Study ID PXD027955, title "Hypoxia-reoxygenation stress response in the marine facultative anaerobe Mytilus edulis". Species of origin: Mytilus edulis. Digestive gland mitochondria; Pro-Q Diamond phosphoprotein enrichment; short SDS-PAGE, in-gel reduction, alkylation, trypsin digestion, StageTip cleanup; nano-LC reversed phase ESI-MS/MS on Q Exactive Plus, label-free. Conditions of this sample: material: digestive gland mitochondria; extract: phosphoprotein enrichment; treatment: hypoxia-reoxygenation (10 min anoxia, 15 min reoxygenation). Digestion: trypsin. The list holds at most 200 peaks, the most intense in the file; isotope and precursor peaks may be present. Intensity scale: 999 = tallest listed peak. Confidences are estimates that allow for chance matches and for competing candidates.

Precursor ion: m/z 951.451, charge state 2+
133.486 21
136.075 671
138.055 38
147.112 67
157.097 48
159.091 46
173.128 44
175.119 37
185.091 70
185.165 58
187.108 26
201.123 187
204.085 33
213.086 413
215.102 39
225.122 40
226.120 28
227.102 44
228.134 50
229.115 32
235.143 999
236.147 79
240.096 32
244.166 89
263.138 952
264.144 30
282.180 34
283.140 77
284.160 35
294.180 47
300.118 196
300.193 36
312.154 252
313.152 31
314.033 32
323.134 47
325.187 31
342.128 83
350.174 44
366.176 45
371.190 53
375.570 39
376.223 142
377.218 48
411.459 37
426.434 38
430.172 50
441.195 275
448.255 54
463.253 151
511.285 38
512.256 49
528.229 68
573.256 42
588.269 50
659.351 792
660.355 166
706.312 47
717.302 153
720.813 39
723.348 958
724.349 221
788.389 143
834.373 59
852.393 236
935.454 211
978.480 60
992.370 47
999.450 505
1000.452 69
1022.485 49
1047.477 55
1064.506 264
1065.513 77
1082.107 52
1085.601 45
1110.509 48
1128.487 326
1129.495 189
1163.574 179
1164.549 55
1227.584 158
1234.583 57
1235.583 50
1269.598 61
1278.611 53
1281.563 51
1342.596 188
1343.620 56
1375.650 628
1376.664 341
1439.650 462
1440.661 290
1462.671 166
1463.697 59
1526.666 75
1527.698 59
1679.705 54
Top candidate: YVLSPDVEFEPNAM[Oxidation]FK
Conf.: 99%
Not ruled out: none close
Calculated mass: 1900.8917 Da
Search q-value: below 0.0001
Protein match: HUGT (MEDL_42538, A0A8S3T7P7)
Residues: 986-1001
Organism: Mytilus edulis
Measured neutral mass: 1900.887 Da
Residues the ladder does not order: Y1-V2, D6-E8, P11-N12, A13-M14
Matched peaks: 136.075 imm. Y; 147.112 y1; 157.097 int SP-CO; 173.128 int LS-CO; 185.091 int SP; 187.108 int DV-CO; 201.123 int LS; 213.086 int PD; 215.102 int DV; 227.102 int EP; 235.143 a2; 236.147 a2 M+1; 263.138 b2; 264.144 b2 M+1; 282.180 int VLS-H2O; 283.140 int PNA; 294.180 y2; 300.118 int SPD; 300.193 int VLS; 312.154 int PDV; 376.223 b3; 377.218 y3-CH4SO; 430.172 int PNAM[Oxidation]; 441.195 int PDVE; 448.255 y4-CH4SO; 463.253 b4; 512.256 y4; 588.269 int PDVEF; 659.351 y6-CH4SO; 660.355 y6-CH4SO M+1; 723.348 y6; 724.349 y6 M+1; 788.389 y7-CH4SO; 834.373 y7-H2O; 852.393 y7; 935.454 y8-CH4SO; 999.450 y8; 1000.452 y8 M+1; 1064.506 y9-CH4SO; 1065.513 y9-CH4SO M+1; 1163.574 y10-CH4SO; 1342.596 y11; 1375.650 y12-CH4SO; 1376.664 y12-CH4SO M+1; 1439.650 y12; 1440.661 y12 M+1; 1526.666 y13